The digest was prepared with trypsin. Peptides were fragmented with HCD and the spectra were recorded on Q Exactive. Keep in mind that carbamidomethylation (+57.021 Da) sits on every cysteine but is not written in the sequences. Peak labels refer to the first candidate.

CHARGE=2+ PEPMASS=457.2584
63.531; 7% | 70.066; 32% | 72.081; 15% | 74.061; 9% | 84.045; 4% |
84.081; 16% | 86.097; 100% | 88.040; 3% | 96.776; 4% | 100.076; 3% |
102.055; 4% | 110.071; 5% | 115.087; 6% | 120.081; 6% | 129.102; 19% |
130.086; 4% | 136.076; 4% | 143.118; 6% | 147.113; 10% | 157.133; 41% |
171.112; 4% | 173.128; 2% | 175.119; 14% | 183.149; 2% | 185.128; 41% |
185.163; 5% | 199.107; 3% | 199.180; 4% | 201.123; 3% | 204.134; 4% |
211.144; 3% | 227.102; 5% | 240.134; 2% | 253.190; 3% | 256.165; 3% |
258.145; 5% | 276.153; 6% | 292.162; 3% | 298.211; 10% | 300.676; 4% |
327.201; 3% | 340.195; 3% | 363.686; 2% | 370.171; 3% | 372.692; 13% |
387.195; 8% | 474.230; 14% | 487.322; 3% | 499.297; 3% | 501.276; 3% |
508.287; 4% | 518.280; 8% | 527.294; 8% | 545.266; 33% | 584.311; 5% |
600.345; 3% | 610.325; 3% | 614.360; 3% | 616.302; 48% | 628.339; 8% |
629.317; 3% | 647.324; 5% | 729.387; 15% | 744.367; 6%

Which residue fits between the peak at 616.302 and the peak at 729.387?
Difference 113.085, in line with leucine or isoleucine (L/I) (residue mass 113.084).

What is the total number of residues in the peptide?
9 residues.

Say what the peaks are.
L/I immonium = 86.097, y(6)+ = 616.302, b(2)+ = 185.128, a(2)+ = 157.133, y(5)+ = 545.266, P immonium = 70.066, y(7)+ = 729.387, y(4)+ = 474.230, y(1)+ = 175.119, b(3)+ = 298.211, y(3)+ = 387.195, internal IAA = 256.165, y(3)-NH3+ = 370.171, D immonium = 88.040

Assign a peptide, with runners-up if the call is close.
ALIAASPDR, 0.99

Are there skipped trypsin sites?
Missed cleavages: none.

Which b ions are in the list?
b2 and b3.

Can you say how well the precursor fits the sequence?
m/z (calc) = 457.2587; error = -0.7 ppm.

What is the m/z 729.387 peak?
At m/z 729.387 the ion is y(7)+, which denotes the last 7 residues (IAASPDR), charge 1+.